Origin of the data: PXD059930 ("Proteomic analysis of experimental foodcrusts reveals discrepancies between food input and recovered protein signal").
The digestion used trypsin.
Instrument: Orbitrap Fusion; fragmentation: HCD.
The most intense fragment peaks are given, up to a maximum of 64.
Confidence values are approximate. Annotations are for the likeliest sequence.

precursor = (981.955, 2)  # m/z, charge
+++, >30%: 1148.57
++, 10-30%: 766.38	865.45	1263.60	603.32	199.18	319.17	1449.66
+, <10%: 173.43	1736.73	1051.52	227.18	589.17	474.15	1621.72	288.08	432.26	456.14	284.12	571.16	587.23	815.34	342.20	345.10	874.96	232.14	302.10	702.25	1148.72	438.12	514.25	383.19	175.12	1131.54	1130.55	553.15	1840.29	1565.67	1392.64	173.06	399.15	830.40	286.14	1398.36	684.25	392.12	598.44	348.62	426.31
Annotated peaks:
173.06,internal N(+0.98)G
175.12,y1
199.18,a2
227.18,b2
232.14,y2
284.12,internal DPA
286.14,internal IN(+0.98)G
288.08,internal N(+0.98)GD
302.10,internal DGE
319.17,y3
342.20,b3
345.10,internal N(+0.98)GDG
383.19,internal PADV
399.15,internal GEDP
432.26,y4
514.25,b5
603.32,y6
766.38,y7
815.34,b8
865.45,y8
1051.52,y10
1131.54,y11-NH3
1148.57,y11
1263.60,y12
1392.64,y13
1449.66,y14
1621.72,y16
1736.73,y17
Ranked matches:
1. LIN(+0.98)GDGEDPADVYGNISGR (almost certain, 99%)
Mods: deamidation on N3 | Calculated mass: 1961.8967 Da | Bond coverage: 14 of 18 | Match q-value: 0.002 | Order not fixed by the main ion series: G4-D5, A10-D11, G14-N15